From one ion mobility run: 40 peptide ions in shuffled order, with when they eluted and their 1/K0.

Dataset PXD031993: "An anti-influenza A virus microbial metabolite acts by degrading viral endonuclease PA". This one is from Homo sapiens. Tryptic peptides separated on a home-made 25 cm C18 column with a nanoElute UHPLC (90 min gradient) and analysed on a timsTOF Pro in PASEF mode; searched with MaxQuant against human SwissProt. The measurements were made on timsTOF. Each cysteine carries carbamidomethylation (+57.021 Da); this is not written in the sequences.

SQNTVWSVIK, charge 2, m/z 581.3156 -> 1/K0 0.900, RT 46.1 min
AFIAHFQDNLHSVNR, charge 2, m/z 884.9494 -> 1/K0 1.156, RT 33.6 min
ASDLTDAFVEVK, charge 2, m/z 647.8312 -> 1/K0 0.969, RT 49.9 min
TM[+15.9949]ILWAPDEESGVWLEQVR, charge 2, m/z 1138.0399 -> 1/K0 1.257, RT 78.7 min
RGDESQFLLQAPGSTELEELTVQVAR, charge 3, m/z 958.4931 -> 1/K0 1.042, RT 78.9 min
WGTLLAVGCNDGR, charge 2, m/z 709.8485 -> 1/K0 0.985, RT 51.0 min
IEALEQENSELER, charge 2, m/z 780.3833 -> 1/K0 1.042, RT 29.8 min
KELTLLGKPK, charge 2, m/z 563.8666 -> 1/K0 0.954, RT 15.8 min
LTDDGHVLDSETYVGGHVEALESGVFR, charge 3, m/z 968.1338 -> 1/K0 1.061, RT 62.4 min
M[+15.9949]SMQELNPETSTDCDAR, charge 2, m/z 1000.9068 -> 1/K0 1.156, RT 25.6 min
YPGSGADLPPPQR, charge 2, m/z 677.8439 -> 1/K0 0.949, RT 22.6 min
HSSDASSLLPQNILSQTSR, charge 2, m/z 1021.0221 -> 1/K0 1.197, RT 53.4 min
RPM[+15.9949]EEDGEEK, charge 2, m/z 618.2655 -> 1/K0 0.932, RT 4.2 min
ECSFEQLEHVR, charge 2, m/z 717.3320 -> 1/K0 1.027, RT 31.5 min
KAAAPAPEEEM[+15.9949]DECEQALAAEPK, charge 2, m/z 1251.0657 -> 1/K0 1.288, RT 25.8 min
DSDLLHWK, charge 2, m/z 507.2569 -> 1/K0 0.855, RT 39.6 min
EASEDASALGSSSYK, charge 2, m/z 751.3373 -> 1/K0 1.009, RT 17.5 min
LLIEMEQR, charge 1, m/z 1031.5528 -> 1/K0 1.307, RT 38.8 min
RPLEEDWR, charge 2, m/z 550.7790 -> 1/K0 0.886, RT 18.5 min
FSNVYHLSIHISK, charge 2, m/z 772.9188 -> 1/K0 1.072, RT 39.0 min
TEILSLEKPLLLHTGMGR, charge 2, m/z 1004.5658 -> 1/K0 1.242, RT 58.0 min
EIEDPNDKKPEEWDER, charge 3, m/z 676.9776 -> 1/K0 0.935, RT 17.4 min
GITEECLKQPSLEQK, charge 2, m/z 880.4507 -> 1/K0 1.133, RT 27.3 min
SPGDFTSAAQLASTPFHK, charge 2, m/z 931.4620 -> 1/K0 1.249, RT 51.1 min
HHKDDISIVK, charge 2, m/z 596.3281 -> 1/K0 0.928, RT 7.9 min
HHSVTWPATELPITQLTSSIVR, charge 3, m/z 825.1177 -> 1/K0 0.993, RT 75.0 min
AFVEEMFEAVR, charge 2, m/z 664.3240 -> 1/K0 0.960, RT 68.3 min
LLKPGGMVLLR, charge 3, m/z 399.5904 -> 1/K0 0.792, RT 45.0 min
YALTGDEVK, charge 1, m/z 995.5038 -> 1/K0 1.158, RT 21.3 min
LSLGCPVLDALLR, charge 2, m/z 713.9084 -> 1/K0 1.014, RT 84.8 min
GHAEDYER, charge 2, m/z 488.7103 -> 1/K0 0.840, RT 6.7 min
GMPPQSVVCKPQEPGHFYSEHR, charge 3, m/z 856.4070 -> 1/K0 0.994, RT 24.4 min
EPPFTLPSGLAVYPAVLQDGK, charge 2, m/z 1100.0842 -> 1/K0 1.254, RT 83.1 min
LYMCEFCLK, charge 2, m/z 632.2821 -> 1/K0 0.967, RT 54.7 min
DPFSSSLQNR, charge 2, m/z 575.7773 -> 1/K0 0.896, RT 29.2 min
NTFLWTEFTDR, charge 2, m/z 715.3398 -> 1/K0 1.005, RT 70.4 min
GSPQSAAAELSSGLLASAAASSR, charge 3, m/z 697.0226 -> 1/K0 1.015, RT 67.0 min
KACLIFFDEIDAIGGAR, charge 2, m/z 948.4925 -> 1/K0 1.150, RT 76.2 min
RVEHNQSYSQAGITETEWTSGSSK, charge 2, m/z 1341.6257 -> 1/K0 1.320, RT 24.2 min
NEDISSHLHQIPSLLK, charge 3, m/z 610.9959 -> 1/K0 0.891, RT 48.9 min